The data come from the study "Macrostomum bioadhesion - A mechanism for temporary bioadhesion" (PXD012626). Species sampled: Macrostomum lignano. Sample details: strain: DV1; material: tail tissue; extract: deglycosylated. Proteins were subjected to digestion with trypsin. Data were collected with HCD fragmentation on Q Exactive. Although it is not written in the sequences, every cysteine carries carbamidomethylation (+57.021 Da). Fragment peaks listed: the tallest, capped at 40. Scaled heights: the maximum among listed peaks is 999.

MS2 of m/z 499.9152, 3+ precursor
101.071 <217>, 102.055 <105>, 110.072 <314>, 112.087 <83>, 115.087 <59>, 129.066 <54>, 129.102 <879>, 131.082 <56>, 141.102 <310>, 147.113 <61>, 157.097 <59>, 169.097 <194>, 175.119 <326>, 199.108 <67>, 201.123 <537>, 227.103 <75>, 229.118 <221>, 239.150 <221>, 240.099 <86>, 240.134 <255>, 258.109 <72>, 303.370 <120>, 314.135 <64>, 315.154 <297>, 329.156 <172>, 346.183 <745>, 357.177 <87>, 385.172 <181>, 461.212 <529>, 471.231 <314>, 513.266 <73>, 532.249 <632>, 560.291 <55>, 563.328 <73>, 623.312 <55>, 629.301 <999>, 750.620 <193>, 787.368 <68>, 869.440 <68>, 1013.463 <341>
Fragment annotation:
* 629.301 = y6
* 346.183 = y3
* 532.249 = y5
* 201.123 = a2
* 461.212 = y4
* 1013.463 = y10
* 175.119 = y1
* 141.102 = internal AP-CO
* 315.154 = y6++
* 240.134 = internal APA
* 229.118 = b2
* 101.071 = Q immonium
* 169.097 = internal AP
* 385.172 = internal PESA
* 329.156 = y3-NH3
* 102.055 = E immonium
* 357.177 = b3
* 240.099 = internal EQ-H2O
* 112.087 = R-NH3 immonium
* 227.103 = internal PE
* 258.109 = internal EQ
* 869.440 = b8
* 787.368 = y8
* 199.108 = internal PE-CO
* 314.135 = internal PES
Call: VEQKPESAPADGNR
Confidence: 99%
Modified residues: none
Calculated monoisotopic mass: 1496.7219 Da
Intensity explained: 72%
Bonds covered: 9 of 13
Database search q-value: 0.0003
Measured neutral mass: 1496.724 Da
Stretches of unproven order: V1-E2, P5-E6, S7-A8, G12-N13